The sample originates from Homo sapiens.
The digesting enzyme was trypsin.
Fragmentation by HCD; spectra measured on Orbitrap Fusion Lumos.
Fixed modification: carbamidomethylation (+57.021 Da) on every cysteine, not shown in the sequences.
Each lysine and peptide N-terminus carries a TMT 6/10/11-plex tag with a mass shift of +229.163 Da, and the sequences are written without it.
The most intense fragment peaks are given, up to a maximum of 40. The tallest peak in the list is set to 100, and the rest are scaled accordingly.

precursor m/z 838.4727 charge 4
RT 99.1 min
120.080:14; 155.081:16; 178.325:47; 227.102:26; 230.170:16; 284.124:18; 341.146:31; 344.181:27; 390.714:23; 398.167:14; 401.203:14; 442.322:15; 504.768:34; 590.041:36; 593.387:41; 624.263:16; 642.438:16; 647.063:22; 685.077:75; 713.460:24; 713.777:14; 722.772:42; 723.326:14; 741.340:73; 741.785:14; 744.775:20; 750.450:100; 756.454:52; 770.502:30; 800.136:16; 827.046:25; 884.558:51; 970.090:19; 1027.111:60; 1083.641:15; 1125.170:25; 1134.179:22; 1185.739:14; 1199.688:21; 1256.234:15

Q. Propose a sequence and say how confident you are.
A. RITKLDQILLN[Deamidated]GNNITMLVPGGEGPEV
Posterior probability: 0.98

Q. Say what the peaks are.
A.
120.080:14 [none]; 155.081:16 [internal PG]; 178.325:47 [none]; 227.102:26 [internal PE]; 230.170:16 [intact tag]; 284.124:18 [internal EGP]; 341.146:31 [internal PGGE]; 344.181:27 [y3]; 390.714:23 [none]; 398.167:14 [internal PGGEG]; 401.203:14 [y4]; 442.322:15 [none]; 504.768:34 [none]; 590.041:36 [b11+++]; 593.387:41 [b6++]; 624.263:16 [none]; 642.438:16 [none]; 647.063:22 [b13+++]; 685.077:75 [b14+++]; 713.460:24 [none]; 713.777:14 [none]; 722.772:42 [b15+++]; 723.326:14 [y8-H2O]; 741.340:73 [y8]; 741.785:14 [none]; 744.775:20 [none]; 750.450:100 [none]; 756.454:52 [b16+++]; 770.502:30 [b9++]; 800.136:16 [b17+++]; 827.046:25 [b10++]; 884.558:51 [b11++]; 970.090:19 [b13++]; 1027.111:60 [b14++]; 1083.641:15 [none]; 1125.170:25 [b16-H2O++]; 1134.179:22 [b16++]; 1185.739:14 [none]; 1199.688:21 [b17++]; 1256.234:15 [b18++]

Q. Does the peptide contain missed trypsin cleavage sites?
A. The number of missed sites is 2: after R1 and K4.

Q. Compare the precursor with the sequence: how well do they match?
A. The deviation from the calculated m/z of 838.4744 is -2.0 ppm.